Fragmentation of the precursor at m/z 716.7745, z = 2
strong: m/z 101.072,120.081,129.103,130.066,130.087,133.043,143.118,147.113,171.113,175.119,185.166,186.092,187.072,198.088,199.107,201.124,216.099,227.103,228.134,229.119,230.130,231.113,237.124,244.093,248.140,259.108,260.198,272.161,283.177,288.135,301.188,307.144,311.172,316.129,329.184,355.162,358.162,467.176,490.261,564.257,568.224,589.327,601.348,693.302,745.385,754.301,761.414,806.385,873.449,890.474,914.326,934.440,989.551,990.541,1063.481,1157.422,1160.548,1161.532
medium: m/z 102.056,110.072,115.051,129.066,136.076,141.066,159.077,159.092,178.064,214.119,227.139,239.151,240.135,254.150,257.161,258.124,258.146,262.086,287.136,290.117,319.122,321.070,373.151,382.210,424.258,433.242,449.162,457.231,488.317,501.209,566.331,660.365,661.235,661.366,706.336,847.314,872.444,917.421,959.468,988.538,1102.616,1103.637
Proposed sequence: QFGGEC[Carbamidomethyl]WTC[Carbamidomethyl]C[Carbamidomethyl]K (prob. 0.99)
Modified residues: carbamidomethylation on C6, carbamidomethylation on C9 and carbamidomethylation on C10
Mass error: -1.8 ppm
Bonds covered: 7 of 10
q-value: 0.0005
From protein: Uncharacterized protein (NCU07449, Q7SF06)
Residues: 99-109
Taxon: Neurospora crassa
Stretches of unproven order: Q1-F2, G3-E5
Assigned peaks: y1+ = 147.113 | y2+ = 307.144 | y3+ = 467.176 | y4+ = 568.224 | y5+ = 754.301 | y6+ = 914.326 | y9+ = 1157.422 | y1-H2O+ = 129.103 | y1-NH3+ = 130.087 | y2-NH3+ = 290.117 | y6-NH3++ = 449.162 | b2-H2O+ = 258.124 | b2-NH3+ = 259.108 | b3-NH3+ = 316.129 | b4-NH3+ = 373.151 | b5-H2O+ = 501.209 | b6-H2O+ = 661.235 | b7-H2O+ = 847.314 | a1+ = 101.072 | a2+ = 248.140 | internal GGE = 244.093 | imm. E = 102.056 | imm. F = 120.081 | imm. C(cam) = 133.043 | imm. W = 159.092

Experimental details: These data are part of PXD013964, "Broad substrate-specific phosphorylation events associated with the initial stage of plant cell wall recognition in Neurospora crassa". The analysed material came from Neurospora crassa. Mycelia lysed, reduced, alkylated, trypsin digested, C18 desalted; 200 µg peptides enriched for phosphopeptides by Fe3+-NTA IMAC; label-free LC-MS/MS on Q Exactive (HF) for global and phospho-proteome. Proteins were subjected to digestion with trypsin.